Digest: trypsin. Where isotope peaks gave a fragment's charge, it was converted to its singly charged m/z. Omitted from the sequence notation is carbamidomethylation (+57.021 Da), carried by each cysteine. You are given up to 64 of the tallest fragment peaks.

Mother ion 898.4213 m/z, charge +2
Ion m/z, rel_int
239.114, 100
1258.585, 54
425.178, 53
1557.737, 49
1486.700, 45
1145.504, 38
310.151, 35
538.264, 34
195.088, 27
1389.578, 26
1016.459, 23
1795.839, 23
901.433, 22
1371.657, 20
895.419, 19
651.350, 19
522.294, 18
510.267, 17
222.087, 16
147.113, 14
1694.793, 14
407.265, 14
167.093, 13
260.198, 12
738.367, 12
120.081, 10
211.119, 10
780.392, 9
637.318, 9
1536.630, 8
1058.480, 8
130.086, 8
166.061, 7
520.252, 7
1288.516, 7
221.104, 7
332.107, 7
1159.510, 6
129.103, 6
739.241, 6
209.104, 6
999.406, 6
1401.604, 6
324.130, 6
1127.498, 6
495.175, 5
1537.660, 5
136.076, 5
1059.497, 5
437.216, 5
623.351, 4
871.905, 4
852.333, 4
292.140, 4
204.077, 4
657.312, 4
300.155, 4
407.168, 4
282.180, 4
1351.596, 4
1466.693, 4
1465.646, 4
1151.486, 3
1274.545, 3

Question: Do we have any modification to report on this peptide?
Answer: No modifications to list.

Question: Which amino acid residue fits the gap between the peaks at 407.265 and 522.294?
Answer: Delta = 115.029; match: aspartate (D) (residue mass 115.027).

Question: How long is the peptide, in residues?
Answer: A total of 15 residues.

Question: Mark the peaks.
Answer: 147.113: y1 | 260.198: y2 | 407.265: y3 | 522.294: y4 | 637.318: y5 | 738.367: y6 | 901.433: y7 | 1016.459: y8 | 1145.504: y9 | 1258.585: y10 | 1371.657: y11 | 1486.700: y12 | 1557.737: y13 | 1694.793: y14 | 239.114: b2 | 310.151: b3 | 425.178: b4 | 538.264: b5 | 651.350: b6 | 780.392: b7 | 895.419: b8 | 1058.480: b9 | 1274.545: b11 | 1389.578: b12 | 1536.630: b13 | 129.103: y1-H2O | 130.086: y1-NH3 | 1127.498: y9-H2O | 221.104: b2-H2O | 292.140: b3-H2O | 407.168: b4-H2O | 520.252: b5-H2O | 211.119: a2 | 510.267: a5 | 623.351: a6 | 1795.839: p | 209.104: int. HA | 300.155: int. ADI | 324.130: int. HAD | 332.107: int. TDD | 437.216: int. HADI | 495.175: int. DYTD | 120.081: Imm-F | 136.076: Imm-Y

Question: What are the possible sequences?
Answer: THADIIEDYTDDFIK (confident)

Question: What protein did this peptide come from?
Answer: Uridine 5'-monophosphate synthase (LOC113492106, A0A7E5VAA5, Trichoplusia ni), residues 272 to 286.

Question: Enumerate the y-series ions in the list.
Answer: y1, y2, y3, y4, y5, y6, y7, y8, y9, y10, y11, y12, y13 and y14.